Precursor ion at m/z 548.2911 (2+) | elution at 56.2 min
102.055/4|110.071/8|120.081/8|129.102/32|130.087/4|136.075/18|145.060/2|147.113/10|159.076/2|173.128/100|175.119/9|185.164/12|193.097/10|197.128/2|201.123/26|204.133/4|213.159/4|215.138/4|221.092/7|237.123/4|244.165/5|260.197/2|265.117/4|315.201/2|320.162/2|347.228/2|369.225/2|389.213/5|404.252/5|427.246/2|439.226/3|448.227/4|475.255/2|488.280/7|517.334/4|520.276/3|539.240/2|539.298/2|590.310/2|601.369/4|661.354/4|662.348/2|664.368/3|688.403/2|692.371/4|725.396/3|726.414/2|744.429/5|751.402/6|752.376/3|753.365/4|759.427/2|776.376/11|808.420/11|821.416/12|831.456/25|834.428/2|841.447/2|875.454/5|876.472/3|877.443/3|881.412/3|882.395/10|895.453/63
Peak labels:
- 147.113: y1+ +K
- 260.197: y2+ +I
- 347.228: y3+ +S
- 404.252: y4+ +G
- 517.334: y5+ +I
- 664.368: y6+ +M(+15.99)
- 751.402: y7+ +S
- 808.420: y8+ +G
- 895.453: y9+ +S
- 448.227: y9++
- 201.123: b2+ +SI
- 129.102: y1-H2O+
- 130.087: y1-NH3+
- 744.429: y8-CH4SO+
- 831.456: y9-CH4SO+
- 877.443: y9-H2O+
- 439.226: y9-H2O++
- 173.128: a2+
- 145.060: int(SG)
Top candidate: SISGSM(+15.99)IGSIK
Confidence: 0.99
Modifications: oxidation on M6
Calculated monoisotopic mass: 1094.5642 Da
Explained intensity: 59%
Backbone bonds with an ion: 9 of 10
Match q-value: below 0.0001
Measured neutral mass: 1094.568 Da

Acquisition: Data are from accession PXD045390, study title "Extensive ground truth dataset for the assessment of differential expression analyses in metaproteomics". Digestion enzyme: trypsin. Measured on Orbitrap Exploris 480 (HCD).